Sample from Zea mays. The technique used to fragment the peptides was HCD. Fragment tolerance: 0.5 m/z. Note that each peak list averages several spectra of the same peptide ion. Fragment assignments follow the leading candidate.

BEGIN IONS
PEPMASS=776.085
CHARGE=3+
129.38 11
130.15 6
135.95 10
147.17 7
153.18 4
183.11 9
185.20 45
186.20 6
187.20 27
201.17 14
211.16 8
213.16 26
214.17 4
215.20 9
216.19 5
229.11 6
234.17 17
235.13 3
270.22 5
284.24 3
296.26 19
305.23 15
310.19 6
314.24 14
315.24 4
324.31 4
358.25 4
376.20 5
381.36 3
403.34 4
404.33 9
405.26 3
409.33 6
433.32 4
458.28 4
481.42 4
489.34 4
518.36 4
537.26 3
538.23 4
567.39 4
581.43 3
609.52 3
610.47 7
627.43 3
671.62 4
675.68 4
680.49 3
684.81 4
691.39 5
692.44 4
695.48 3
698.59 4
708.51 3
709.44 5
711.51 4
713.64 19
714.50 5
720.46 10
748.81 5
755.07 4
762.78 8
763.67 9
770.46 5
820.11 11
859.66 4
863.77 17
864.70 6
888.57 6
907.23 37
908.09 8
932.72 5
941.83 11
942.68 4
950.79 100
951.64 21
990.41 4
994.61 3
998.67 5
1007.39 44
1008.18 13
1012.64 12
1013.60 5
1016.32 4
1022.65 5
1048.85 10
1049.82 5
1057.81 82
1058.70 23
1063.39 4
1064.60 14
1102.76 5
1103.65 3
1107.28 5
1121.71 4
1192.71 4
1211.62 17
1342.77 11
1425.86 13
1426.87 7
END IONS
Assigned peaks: y1 +K = 147.17 | y2 +S = 234.17 | y3 +A = 305.23 | y4 +V = 404.33 | y5 +Y = 567.39 | y5^2+ = 284.24 | y7 +GA = 695.48 | y9^2+ +GY = 458.28 | y10 +P = 1012.64 | y13^2+ +SLR = 684.81 | y14 +G = 1425.86 | y14^2+ = 713.64 | y16^2+ +NV = 820.11 | y17^2+ +S = 863.77 | y18^2+ +S = 907.23 | y19^2+ +S = 950.79 | y20^2+ +L = 1007.39 | y21^2+ +T = 1057.81 | y22^2+ +V = 1107.28 | b2 +IV = 213.16 | b3 +T = 314.24 | y10-18 = 994.61 | b3-18 = 296.26 | b4-18 = 409.33 | a2 = 185.20 | y4 M+1 = 405.26 | y10 M+1 = 1013.60 | y14 M+1 = 1426.87
Sequences that fit:
* IVTLSSSNVGSLRPGYGAYVASK (0.99)
Mods: none
Monoisotopic mass: 2325.2329 Da
Cleavages seen: 17 of 22
Order taken from the database: N8-V9, S11-R13, G15-Y16, G17-A18